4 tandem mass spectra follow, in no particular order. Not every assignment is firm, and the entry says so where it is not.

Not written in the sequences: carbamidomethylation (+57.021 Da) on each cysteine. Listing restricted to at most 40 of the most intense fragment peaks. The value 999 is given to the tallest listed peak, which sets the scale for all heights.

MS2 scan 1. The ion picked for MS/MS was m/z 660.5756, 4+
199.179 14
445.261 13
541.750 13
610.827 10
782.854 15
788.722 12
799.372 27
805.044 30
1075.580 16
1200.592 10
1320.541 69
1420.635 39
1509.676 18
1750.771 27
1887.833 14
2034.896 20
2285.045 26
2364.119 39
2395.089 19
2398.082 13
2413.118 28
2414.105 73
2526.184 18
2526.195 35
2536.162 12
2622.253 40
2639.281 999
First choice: LLQLHFHWGSPGHQGSEHSLDEK (90%)
Marked peaks: 199.179: a2, 445.261: b7++, 782.854: y15++, 788.722: b21+++, 805.044: y21+++, 1075.580: b8, 1420.635: y13, 1750.771: y16, 1887.833: y17, 2034.896: y18, 2285.045: y20, 2364.119: b21, 2395.089: y21-H2O, 2413.118: y21, 2414.105: y21 isotope, 2526.195: y22, 2639.281: parent

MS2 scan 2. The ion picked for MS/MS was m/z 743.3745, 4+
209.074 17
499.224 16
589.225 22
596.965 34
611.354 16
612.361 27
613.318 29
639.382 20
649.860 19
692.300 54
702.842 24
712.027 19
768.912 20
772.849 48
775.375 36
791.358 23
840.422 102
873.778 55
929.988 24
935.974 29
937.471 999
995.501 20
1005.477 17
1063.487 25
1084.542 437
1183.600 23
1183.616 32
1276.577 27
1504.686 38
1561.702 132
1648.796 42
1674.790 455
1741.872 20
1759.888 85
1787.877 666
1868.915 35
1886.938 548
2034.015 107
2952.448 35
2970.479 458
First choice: DHVFIYFTDHGATGILVFPNDDLHVK (90%)
Marked peaks: 499.224: b4, 611.354: y5, 692.300: int. PNDDLH, 775.375: b6, 840.422: y7, 873.778: y23+++, 937.471: y8, 1005.477: b8-H2O, 1084.542: y9, 1183.616: y10, 1504.686: b13, 1561.702: b14, 1674.790: b15, 1759.888: a16, 1787.877: b16, 1868.915: b17-H2O, 1886.938: b17, 2034.015: b18, 2970.479: parent

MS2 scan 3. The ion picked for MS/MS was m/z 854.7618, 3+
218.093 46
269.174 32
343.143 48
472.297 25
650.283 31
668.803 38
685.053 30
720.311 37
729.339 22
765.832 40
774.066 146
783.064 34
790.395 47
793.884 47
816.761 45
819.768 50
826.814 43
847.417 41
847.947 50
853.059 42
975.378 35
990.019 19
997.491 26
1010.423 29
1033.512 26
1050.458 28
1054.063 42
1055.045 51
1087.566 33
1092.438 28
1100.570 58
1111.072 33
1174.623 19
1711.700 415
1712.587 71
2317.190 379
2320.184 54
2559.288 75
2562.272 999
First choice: not identified

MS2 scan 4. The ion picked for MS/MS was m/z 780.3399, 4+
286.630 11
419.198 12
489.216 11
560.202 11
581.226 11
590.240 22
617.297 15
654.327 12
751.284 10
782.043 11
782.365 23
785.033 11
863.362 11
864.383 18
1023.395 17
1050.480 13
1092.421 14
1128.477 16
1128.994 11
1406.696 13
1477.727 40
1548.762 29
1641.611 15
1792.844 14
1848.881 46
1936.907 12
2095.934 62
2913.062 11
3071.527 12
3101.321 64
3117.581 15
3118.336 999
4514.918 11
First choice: HTSYTCICCSGENAAVLHYGHAGAPNDR (90%)
Marked peaks: 286.630: b5-H2O++, 419.198: y8++, 489.216: b4, 654.327: y12++, 863.362: b7, 1023.395: b8, 1128.477: y21++, 1406.696: y13, 1477.727: y14, 1548.762: y15, 1641.611: b14, 1848.881: y18, 2095.934: y20, 3118.336: parent

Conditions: Species sampled: Mus musculus. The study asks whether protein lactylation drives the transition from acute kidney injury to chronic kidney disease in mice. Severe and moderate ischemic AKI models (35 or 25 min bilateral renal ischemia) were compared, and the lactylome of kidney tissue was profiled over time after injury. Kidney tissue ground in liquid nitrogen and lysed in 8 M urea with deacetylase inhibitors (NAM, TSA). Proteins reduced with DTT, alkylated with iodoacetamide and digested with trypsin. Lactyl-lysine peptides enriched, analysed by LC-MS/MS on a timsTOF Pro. The sample was digested using trypsin. Note that the instrument was timsTOF Pro. Note that fragments of known charge are reported as if singly charged.